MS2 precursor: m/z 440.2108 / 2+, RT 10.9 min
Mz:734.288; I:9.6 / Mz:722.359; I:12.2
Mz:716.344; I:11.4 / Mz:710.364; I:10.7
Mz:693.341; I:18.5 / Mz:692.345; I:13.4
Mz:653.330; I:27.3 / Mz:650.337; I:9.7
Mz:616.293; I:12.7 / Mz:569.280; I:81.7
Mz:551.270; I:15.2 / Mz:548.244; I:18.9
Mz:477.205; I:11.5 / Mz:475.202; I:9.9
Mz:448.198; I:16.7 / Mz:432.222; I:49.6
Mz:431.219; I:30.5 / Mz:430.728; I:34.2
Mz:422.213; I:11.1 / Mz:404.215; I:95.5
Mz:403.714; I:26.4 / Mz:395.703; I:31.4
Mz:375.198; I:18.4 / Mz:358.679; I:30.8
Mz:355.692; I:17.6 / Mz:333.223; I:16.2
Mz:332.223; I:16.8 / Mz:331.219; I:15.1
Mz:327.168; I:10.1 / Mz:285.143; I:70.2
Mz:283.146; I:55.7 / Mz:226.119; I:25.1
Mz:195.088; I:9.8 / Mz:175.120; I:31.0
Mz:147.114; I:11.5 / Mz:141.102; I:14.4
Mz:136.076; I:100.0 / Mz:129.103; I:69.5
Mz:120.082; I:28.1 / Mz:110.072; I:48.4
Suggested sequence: YFHGNNK
Match confidence: 98%
Mods: none
Molecular formula: C40H54N12O11
Precursor mass error: +4.0 ppm
Share of listed intensity explained: 52%
Precursor neutral mass: 878.407 Da
Residues whose order the peaks leave open: none
What each peak is: 147.114 = y(1) | 375.198 = y(3) | 432.222 = y(4) | 569.280 = y(5) | 285.143 = y(5)++ | 716.344 = y(6) | 358.679 = y(6)++ | 448.198 = b(3) | 129.103 = y(1)-H2O | 283.146 = a(2) | 195.088 = internal HG | 110.072 = imm H | 120.082 = imm F | 136.076 = imm Y

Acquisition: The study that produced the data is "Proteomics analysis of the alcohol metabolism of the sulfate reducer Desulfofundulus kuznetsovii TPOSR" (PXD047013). The sample is from Desulfofundulus sp. TPOSR. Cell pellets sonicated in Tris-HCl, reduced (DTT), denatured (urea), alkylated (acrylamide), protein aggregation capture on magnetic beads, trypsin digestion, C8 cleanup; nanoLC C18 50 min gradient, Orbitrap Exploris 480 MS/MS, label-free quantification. Sample conditions: strain: TPOSR (DSM 110707); genome: GCF_011393055.1; material: cells; treatment: lactate (20 mM) as electron donor; time: mid-exponential phase. Protease: trypsin. Acquired on Orbitrap Exploris 480 with HCD.